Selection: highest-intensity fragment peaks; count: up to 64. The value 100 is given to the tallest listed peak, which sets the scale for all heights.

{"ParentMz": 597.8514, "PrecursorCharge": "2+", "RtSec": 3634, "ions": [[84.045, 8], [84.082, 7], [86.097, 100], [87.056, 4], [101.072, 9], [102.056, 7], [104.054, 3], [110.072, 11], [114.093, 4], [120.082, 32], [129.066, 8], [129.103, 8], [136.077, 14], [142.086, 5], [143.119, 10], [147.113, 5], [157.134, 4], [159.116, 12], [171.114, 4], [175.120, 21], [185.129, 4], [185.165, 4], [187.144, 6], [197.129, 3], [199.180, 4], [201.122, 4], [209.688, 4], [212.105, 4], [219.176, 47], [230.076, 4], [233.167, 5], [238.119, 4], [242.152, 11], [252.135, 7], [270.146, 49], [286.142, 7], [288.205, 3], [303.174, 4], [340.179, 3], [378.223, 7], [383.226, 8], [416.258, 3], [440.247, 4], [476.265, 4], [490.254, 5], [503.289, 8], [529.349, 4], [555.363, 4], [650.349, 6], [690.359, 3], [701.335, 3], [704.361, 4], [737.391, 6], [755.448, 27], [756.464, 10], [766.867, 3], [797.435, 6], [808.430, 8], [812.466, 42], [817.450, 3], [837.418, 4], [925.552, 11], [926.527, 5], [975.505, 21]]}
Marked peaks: y1 (175.120); y2 (303.174); y3 (416.258); y4 (529.349); y6 (755.448); y6++ (378.223); y7 (812.466); y8 (925.552); b1 (142.086); b2 (270.146); b3 (383.226); b4 (440.247); b2-H2O (252.135); a1 (114.093); a2 (242.152); int(LG-CO) (143.119); int(LG) (171.114); imm. E-H2O (84.045); imm. L/I (86.097); imm. Q (101.072); imm. E (102.056)
Top candidate: [+27.9949]-LQLGPEILQR
Probability correct: 0.90
PTMs: formylation on the N-terminus
Precursor mass error: +9.6 ppm
Backbone bonds with an ion: 8 of 9
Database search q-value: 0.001
Species: Homo sapiens
Measured neutral mass: 1193.688 Da

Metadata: Sampled organism(s): Homo sapiens. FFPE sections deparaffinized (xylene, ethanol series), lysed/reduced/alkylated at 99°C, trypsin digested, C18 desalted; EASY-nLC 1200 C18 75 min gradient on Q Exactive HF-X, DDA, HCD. Digestion enzyme: trypsin. Fragment ions were generated by HCD.